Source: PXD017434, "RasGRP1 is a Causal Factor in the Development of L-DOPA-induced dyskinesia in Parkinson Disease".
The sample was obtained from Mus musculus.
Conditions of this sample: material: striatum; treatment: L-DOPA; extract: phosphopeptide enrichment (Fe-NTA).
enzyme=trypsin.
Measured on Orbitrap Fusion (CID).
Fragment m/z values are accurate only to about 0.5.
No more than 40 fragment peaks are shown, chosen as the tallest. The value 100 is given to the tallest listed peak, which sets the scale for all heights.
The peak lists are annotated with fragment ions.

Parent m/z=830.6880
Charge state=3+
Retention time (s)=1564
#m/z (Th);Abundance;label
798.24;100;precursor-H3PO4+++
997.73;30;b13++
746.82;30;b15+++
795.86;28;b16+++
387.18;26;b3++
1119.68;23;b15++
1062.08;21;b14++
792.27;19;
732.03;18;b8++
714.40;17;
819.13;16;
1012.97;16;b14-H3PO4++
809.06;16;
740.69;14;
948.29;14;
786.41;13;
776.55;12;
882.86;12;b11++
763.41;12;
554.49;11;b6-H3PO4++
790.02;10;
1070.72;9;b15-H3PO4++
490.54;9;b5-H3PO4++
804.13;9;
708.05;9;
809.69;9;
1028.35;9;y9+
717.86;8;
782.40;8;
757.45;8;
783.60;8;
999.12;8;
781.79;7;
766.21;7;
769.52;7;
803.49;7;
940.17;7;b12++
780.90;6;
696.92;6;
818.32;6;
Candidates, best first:
1. [+229.1629]-AK[+229.1629]DS[+79.9663]HQQESTNNDEDM[+15.9949]S 0.75
2. [+229.1629]-AK[+229.1629]DSHQQES[+79.9663]TNNDEDM[+15.9949]S 0.15
3. [+229.1629]-AK[+229.1629]DSHQQEST[+79.9663]NNDEDM[+15.9949]S 0.05
Too few site-determining ions to place the modification firmly.
Source protein: Proenkephalin-A (Penk, P22005)
Species: Mus musculus